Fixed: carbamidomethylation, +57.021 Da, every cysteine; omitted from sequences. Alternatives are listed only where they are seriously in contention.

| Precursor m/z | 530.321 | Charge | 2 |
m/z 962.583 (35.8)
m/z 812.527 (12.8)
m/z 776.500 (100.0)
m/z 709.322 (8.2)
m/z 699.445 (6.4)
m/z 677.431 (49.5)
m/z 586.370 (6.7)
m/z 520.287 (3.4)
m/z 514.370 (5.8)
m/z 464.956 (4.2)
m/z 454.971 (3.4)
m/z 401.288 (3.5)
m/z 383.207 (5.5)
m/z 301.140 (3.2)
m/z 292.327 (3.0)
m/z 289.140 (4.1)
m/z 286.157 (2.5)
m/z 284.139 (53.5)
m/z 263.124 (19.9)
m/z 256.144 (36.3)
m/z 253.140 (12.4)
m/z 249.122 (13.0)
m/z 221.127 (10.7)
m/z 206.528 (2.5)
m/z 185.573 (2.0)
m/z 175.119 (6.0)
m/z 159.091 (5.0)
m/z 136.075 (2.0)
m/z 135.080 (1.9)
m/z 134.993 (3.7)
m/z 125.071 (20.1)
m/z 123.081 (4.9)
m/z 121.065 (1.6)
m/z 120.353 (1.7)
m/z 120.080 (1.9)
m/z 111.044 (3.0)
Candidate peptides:
  PWVYILLR	fair, 80%
  PWVYLLLR	speculative, 20%
Leucine and isoleucine cannot be told apart here.
Observed mass: 1058.627 Da
Interpreted peaks for the first candidate: 136.075 -> imm. Y | 159.091 -> imm. W | 175.119 -> y_1 | 256.144 -> a_2 | 284.139 -> b_2 | 383.207 -> b_3 | 401.288 -> y_3 | 514.370 -> y_4 | 677.431 -> y_5 | 776.500 -> y_6 | 962.583 -> y_7

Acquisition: This sample is of Homo sapiens origin. Which fragmentation method? HCD.